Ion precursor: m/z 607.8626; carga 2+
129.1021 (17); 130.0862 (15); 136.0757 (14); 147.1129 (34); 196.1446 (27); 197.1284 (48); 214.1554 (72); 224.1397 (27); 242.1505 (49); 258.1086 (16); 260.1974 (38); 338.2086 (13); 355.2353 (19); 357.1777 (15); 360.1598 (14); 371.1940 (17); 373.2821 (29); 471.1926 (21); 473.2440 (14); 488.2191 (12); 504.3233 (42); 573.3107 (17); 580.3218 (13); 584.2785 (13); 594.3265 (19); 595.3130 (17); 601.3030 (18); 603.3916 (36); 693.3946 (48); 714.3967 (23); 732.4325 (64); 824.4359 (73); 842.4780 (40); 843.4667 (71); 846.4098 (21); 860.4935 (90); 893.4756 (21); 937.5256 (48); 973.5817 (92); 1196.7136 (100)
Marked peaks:
ion	m/z
y1	147.1129
y2	260.1974
y3	373.2821
y4	504.3233
y5	603.3916
y6	732.4325
y7	860.4935
y8	973.5817
b2	242.1505
b3	355.2353
y1-H2O	129.1021
y1-NH3	130.0862
y7-H2O	842.4780
y7-NH3	843.4667
b2-H2O	224.1397
b3-NH3	338.2086
b5-H2O	594.3265
b5-NH3	595.3130
b6-H2O	693.3946
b7-H2O	824.4359
b8-H2O	937.5256
a2	214.1554
int QE	258.1086
int QEV	357.1777
int EVM	360.1598
int IQE	371.1940
int EVML	473.2440
int QEVM	488.2191
Putative peptide: QLIQEVMLLK - near certain
Calculated mass: 1213.7104 Da
Explained intensity: 76%
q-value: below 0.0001
Observed mass: 1213.711 Da

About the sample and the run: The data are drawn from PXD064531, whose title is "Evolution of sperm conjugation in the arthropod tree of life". Experimental condition: organism: Cuerna striata; material: spermatostyles (pooled from several males); extract: SDS-PAGE gel slice, in-gel tryptic digest; fraction: gel slice 4. Peptides were generated by digestion with trypsin. Instrument for these spectra: Orbitrap Fusion Lumos.